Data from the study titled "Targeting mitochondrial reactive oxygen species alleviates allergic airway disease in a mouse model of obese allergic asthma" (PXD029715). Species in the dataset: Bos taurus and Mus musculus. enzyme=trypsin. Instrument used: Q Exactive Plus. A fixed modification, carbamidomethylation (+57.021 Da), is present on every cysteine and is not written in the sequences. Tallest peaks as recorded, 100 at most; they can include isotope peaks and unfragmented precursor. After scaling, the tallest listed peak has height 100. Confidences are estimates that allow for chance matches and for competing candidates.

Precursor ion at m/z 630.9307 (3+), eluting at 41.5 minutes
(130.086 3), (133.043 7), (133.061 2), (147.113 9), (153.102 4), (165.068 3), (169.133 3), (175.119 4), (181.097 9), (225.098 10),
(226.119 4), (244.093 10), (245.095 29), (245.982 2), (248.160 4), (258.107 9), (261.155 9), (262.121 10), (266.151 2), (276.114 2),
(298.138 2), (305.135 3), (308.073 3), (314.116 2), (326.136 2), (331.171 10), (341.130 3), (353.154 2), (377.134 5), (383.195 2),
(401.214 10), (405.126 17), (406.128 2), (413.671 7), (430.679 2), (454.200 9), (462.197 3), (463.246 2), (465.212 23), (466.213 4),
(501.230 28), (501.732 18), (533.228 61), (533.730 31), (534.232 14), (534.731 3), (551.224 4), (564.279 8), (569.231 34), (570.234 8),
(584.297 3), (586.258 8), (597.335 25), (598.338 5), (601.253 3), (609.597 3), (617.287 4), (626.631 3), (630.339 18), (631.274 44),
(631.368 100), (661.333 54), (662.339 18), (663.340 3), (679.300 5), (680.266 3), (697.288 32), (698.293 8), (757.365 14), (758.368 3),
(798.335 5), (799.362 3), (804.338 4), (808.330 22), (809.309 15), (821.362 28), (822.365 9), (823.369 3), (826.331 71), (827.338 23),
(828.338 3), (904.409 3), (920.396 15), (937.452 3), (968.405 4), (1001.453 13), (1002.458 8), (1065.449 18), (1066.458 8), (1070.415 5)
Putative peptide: HSQTDQEPM(ox)CPVGM(ox)NK, probability 99%
Chemical formula: C74H119N23O29S3 | Calculated monoisotopic mass: 1889.7706 Da | Precursor error: -0.2 ppm | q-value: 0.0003 | Observed mass: 1889.770 Da | Residues whose order the peaks leave open: H1-S2, G13-M14
Peak labels:
- y1, 147.113
- y2, 261.155
- y4, 465.212
- y5, 564.279
- y6, 661.333
- y6++, 331.171
- y7, 821.362
- y8, 968.405
- y9, 1065.449
- y9++, 533.228
- b2, 225.098
- b3, 353.154
- b4, 454.200
- b5, 569.231
- b6, 697.288
- b7, 826.331
- b7++, 413.671
- b8++, 462.197
- b9, 1070.415
- y1-NH3, 130.086
- y4-CH4SO, 401.214
- y6-CH4SO, 597.335
- y7-CH4SO, 757.365
- y7-NH3, 804.338
- y9-CH4SO, 1001.453
- y9-CH4SO++, 501.230
- b5-H2O, 551.224
- b5-H2O++, 276.114
- b6-NH3, 680.266
- b7-NH3, 809.309
- a7, 798.335
- prec-CH4SO+++, 609.597
- internal DQ, 244.093
- internal PM(ox), 245.095
- internal QE, 258.107
- internal M(ox)C, 308.073
- internal PM(ox)C, 405.126
- immonium C(cam), 133.043
- internal PM(ox)C isotope, 406.128
- y4 isotope, 466.213
- y9-CH4SO++ isotope, 501.732
- y9++ isotope, 533.730
- y9++ 2nd isotope, 534.232
- y9++ 3rd isotope, 534.731
- b5 isotope, 570.234
- y6-CH4SO isotope, 598.338
- y6 isotope, 662.339
- y6 2nd isotope, 663.340
- b6 isotope, 698.293
- y7-CH4SO isotope, 758.368
- y7 isotope, 822.365
- y7 2nd isotope, 823.369
- b7 isotope, 827.338
- b7 2nd isotope, 828.338
- y9-CH4SO isotope, 1002.458
- y9 isotope, 1066.458